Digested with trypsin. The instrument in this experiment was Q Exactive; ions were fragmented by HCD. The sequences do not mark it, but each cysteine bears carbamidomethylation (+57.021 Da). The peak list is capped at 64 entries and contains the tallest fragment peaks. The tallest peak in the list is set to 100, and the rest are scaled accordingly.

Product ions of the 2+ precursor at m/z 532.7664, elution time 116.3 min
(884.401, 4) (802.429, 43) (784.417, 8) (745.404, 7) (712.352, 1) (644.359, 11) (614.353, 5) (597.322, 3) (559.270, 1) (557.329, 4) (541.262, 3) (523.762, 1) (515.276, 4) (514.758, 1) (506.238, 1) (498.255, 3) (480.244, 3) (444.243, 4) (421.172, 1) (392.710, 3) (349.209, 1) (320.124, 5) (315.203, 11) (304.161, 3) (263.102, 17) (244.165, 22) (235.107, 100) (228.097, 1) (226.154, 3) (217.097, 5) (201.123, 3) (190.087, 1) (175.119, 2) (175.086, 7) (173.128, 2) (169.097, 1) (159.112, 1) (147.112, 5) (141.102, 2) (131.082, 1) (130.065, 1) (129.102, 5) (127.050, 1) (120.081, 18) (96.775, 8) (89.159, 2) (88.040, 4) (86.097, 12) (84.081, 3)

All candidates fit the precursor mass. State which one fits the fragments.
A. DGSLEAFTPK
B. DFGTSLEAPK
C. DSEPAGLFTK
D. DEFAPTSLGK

Answer: B
Count of matched b and y ions: 2 for A, 11 for B, 1 for C and 1 for D.

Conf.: 0.99
Marked peaks: y1 (147.112), y2 (244.165), y3 (315.203), y4 (444.243), y5 (557.329), y6 (644.359), y7 (745.404), y8 (802.429), b2 (263.102), b3 (320.124), b4 (421.172), y1-H2O (129.102), y2-H2O (226.154), y8-H2O (784.417), y8-H2O++ (392.710), a1 (88.040), a2 (235.107), parent-H2O++ (523.762), internal AP-CO (141.102), internal AP (169.097), internal SL-CO (173.128), internal SL (201.123), K-NH3 immonium (84.081), L/I immonium (86.097), F immonium (120.081)